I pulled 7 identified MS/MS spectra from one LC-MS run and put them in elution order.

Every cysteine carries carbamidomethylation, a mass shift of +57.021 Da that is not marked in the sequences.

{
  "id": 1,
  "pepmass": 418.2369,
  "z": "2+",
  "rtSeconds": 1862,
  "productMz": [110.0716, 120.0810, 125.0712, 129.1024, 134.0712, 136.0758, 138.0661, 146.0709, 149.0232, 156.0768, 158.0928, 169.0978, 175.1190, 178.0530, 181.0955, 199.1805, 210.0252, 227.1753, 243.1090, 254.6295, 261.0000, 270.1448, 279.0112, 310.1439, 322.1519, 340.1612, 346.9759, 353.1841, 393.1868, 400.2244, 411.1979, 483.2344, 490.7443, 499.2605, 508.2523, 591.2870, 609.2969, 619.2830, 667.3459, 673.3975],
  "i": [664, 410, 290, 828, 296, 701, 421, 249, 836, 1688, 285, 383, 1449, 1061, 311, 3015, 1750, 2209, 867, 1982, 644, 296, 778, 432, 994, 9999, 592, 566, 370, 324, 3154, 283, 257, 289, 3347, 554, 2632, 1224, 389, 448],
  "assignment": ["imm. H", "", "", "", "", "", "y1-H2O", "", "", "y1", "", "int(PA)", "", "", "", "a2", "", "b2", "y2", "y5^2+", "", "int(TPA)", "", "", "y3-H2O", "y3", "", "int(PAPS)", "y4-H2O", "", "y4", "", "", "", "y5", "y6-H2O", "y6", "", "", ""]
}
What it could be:
* LLTPAPSH (0.99)
Modifications: none | Precursor error: -0.8 ppm | Backbone bonds with an ion: 6 of 7 | Source protein: Uncharacterized protein (CHLRE_06g278750v5, A8J1X0) | Taxon: Chlamydomonas reinhardtii

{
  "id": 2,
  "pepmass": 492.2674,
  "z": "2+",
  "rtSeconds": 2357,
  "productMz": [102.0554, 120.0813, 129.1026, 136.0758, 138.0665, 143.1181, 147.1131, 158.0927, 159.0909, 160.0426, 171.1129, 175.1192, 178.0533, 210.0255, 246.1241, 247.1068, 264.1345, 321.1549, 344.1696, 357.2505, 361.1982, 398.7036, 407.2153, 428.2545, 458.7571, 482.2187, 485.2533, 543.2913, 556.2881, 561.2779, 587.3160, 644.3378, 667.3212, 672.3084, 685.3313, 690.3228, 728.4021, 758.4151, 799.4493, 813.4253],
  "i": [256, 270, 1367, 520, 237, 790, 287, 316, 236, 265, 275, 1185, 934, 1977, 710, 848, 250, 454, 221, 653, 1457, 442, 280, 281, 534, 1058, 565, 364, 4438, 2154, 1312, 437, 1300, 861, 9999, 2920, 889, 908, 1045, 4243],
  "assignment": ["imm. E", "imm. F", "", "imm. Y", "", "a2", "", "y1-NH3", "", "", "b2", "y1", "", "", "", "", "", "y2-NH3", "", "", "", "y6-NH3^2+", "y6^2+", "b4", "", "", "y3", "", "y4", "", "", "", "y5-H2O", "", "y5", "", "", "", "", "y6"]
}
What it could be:
* GLKEAFYR (0.99)
Modifications: none | Precursor error: -3.4 ppm | Backbone bonds with an ion: 5 of 7 | Source protein: Translocon Sec61/SecY plug domain-containing protein (CHLRE_03g171350v5, A8IEL6) | Taxon: Chlamydomonas reinhardtii

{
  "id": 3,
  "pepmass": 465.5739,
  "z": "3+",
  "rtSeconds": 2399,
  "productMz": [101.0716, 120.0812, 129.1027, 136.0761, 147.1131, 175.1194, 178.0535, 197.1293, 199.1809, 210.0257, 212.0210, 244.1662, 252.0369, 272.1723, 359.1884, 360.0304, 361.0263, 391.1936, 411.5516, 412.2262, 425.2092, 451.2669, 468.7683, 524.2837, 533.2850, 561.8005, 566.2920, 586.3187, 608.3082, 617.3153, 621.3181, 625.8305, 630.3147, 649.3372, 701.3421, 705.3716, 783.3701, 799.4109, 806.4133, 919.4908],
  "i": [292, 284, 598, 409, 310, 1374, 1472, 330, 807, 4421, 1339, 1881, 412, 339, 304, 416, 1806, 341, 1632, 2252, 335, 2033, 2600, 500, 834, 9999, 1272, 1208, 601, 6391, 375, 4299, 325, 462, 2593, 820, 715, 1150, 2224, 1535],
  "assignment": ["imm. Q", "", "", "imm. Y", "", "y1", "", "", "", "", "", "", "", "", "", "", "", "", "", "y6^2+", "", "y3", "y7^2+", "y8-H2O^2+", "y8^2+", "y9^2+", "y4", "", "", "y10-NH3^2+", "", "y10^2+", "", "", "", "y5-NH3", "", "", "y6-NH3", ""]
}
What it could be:
* GSQGELTRDYIR (0.99)
Modifications: none | Precursor error: +3.5 ppm | Backbone bonds with an ion: 8 of 11 | Source protein: ABC transporter domain-containing protein (CHLRE_15g637761v5, A0A2K3CWL4) | Taxon: Chlamydomonas reinhardtii

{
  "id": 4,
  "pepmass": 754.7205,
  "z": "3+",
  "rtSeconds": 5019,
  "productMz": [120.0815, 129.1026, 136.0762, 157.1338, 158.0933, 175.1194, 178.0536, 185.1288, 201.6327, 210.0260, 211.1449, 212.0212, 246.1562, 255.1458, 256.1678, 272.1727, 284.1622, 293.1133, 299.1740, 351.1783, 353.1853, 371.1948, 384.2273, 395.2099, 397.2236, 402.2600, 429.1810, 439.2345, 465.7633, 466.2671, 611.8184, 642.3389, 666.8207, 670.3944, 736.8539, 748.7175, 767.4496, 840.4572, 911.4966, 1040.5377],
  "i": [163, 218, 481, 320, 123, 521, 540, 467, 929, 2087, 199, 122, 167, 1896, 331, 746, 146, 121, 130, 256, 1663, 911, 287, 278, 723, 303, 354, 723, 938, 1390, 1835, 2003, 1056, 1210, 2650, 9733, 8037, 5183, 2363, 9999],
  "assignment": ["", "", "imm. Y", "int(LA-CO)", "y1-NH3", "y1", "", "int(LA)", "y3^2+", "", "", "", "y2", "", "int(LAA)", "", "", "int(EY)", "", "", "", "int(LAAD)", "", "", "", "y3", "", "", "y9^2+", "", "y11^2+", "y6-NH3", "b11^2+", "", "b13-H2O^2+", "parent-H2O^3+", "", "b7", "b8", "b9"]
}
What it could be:
* RLVVEQDAEYEASLAADRAR (0.90)
Modifications: none | Precursor error: -0.2 ppm | Backbone bonds with an ion: 7 of 19 | Source protein: UBX domain-containing protein (CHLRE_03g200100v5, A0A2K3DZI1) | Taxon: Chlamydomonas reinhardtii

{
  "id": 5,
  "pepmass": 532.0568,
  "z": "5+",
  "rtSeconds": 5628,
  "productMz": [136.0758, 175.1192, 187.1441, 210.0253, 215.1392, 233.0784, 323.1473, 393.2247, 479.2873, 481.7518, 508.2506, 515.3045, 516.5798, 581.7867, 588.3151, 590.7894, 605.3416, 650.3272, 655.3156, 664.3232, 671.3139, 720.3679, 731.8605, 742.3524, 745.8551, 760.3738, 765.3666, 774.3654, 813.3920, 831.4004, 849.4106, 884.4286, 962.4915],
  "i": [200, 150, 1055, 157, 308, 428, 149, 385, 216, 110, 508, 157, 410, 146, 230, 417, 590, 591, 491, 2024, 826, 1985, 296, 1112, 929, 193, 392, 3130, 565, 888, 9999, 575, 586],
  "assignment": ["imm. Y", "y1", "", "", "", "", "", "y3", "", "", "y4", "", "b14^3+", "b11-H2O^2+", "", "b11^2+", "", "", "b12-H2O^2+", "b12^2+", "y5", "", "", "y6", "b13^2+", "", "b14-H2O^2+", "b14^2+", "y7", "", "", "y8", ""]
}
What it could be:
* KGDDHAARLESFYGPQAAAYDAFR (0.90)
Modifications: none | Precursor error: +0.4 ppm | Backbone bonds with an ion: 11 of 23 | Source protein: Betaine lipid synthase (BTA1, Q6DN05) | Taxon: Chlamydomonas reinhardtii

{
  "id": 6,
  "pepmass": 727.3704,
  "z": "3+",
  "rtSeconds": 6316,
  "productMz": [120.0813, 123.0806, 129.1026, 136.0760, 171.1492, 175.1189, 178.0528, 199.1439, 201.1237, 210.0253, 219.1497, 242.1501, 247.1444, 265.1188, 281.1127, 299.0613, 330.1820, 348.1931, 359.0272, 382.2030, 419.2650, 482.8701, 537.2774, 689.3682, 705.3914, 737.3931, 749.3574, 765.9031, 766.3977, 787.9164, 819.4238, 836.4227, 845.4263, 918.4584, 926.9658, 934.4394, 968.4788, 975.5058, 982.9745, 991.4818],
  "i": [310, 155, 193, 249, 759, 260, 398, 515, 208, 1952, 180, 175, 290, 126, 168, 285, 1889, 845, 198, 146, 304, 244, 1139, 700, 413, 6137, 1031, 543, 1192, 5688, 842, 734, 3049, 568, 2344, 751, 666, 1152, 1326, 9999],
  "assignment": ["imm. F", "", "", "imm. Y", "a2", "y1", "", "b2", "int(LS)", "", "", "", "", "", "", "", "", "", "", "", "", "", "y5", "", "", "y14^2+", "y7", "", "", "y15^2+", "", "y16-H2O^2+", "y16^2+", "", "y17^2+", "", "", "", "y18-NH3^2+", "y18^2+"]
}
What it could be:
* VVEYDTPSALLSRPDSAFGR (0.90)
Modifications: none | Precursor error: -0.7 ppm | Backbone bonds with an ion: 8 of 19 | Source protein: Uncharacterized protein (CHLRE_04g228650v5, A0A2K3DUU4) | Taxon: Chlamydomonas reinhardtii

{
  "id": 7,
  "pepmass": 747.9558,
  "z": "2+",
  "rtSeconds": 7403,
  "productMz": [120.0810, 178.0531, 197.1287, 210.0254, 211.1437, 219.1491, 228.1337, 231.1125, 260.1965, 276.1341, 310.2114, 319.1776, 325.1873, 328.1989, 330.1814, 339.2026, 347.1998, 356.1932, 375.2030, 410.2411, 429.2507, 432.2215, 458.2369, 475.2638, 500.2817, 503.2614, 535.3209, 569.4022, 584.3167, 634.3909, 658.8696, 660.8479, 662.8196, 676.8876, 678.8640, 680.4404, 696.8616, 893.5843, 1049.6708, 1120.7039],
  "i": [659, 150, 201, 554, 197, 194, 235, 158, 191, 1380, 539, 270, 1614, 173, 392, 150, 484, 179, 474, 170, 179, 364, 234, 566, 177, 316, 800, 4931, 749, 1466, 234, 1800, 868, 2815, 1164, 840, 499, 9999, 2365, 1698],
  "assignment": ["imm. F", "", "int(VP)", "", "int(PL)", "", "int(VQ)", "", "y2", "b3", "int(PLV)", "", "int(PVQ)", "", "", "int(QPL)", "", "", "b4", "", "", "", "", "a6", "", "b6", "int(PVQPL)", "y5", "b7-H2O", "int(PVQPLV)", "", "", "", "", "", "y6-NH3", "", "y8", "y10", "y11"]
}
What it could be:
* GAFVAGVPVQPLVLK (0.99)
Modifications: none | Precursor error: +0.0 ppm | Backbone bonds with an ion: 7 of 14 | Source protein: Phospholipid/glycerol acyltransferase domain-containing protein (CHLRE_17g707300v5, A0A2K3CPD5) | Taxon: Chlamydomonas reinhardtii

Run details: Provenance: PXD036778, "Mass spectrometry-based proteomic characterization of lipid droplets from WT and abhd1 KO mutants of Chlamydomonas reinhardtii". Taxonomy: Chlamydomonas reinhardtii. Experimental condition: material: isolated lipid droplets; treatment: nitrogen starvation; genotype: wild type. The proteins underwent trypsin digestion. Source instrument: Q Exactive HF.